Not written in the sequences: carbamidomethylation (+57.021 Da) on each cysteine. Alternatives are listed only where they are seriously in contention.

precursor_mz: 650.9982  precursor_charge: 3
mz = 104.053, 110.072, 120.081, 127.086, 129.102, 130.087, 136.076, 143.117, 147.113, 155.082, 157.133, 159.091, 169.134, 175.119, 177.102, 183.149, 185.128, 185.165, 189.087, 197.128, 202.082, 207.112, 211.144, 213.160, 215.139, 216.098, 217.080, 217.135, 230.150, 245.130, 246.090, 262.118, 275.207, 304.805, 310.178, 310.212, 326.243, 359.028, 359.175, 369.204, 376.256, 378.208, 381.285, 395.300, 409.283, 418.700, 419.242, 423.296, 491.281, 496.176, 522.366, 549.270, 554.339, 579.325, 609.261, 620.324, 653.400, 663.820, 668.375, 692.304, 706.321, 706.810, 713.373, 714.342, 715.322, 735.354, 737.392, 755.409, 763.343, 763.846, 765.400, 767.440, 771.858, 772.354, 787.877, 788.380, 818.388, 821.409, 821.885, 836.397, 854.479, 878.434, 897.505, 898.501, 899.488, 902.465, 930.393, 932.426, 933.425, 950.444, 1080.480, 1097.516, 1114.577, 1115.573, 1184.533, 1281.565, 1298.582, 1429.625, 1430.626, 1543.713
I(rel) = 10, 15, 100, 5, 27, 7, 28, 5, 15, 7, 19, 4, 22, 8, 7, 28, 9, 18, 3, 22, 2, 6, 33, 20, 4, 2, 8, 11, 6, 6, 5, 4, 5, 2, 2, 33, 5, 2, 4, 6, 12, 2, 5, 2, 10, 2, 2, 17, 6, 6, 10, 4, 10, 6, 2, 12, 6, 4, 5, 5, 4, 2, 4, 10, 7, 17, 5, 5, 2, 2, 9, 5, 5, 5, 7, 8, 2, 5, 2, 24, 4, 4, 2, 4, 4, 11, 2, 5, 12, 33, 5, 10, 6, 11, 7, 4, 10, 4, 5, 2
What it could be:
1. VPLVLMNSFNTDEDTKK [almost certain, 99%]
Modified residues: none; Monoisotopic mass: 1949.9768 Da; Share of listed intensity explained: 73%; Species: Homo sapiens; Precursor neutral mass: 1949.973 Da
Peak labels:
- 104.053: M immonium
- 120.081: F immonium
- 129.102: y(1)-H2O
- 130.087: y(1)-NH3
- 147.113: y(1)
- 169.134: a(2)
- 183.149: PL-CO internal
- 185.165: LV-CO internal
- 189.087: TD-CO internal
- 197.128: b(2)
- 202.082: NS internal
- 211.144: PL internal
- 213.160: LV internal
- 216.098: NT internal
- 217.080: TD internal
- 217.135: LM-CO internal
- 230.150: TK internal
- 245.130: LM internal
- 246.090: MN internal
- 262.118: FN internal
- 275.207: y(2)
- 310.212: b(3)
- 326.243: LVL internal
- 359.175: y(6)-H2O^2
- 376.256: y(3)
- 381.285: a(4)
- 409.283: b(4)
- 418.700: y(7)^2
- 423.296: PLVL internal
- 491.281: y(4)
- 522.366: b(5)
- 549.270: y(9)^2
- 554.339: PLVLM internal
- 620.324: y(5)
- 653.400: b(6)
- 668.375: PLVLMN internal
- 706.321: y(12)-H2O^2
- 706.810: y(12)-NH3^2
- 715.322: y(12)^2
- 735.354: y(6)
- 763.343: y(13)-NH3^2
- 763.846: y(13)-NH3^2+i
- 767.440: b(7)
- 771.858: y(13)^2
- 772.354: y(13)^2+i
- 818.388: y(7)-H2O
- 836.397: y(7)
- 854.479: b(8)
- 932.426: y(8)-H2O
- 933.425: y(8)-NH3
- 950.444: y(8)
- 1080.480: y(9)-NH3
- 1097.516: y(9)
- 1115.573: b(10)
- 1184.533: y(10)
- 1281.565: y(11)-NH3
- 1298.582: y(11)
- 1429.625: y(12)
- 1430.626: y(12)+i
Probable co-eluting peptide: DQHDLTYGPFTTEGHHWYQLR, 4+, precursor 651.05. Ions: y(1) 175.119, b(4) 496.176, y(4) 579.325, b(5) 609.261, y(5) 765.400, y(6) 902.465, b(8) 930.393

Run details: The sample material stems from Homo sapiens. Sample conditions: material: liver tissue; method: LC-MS/MS, Q Exactive HF. MS/MS fragmentation: HCD.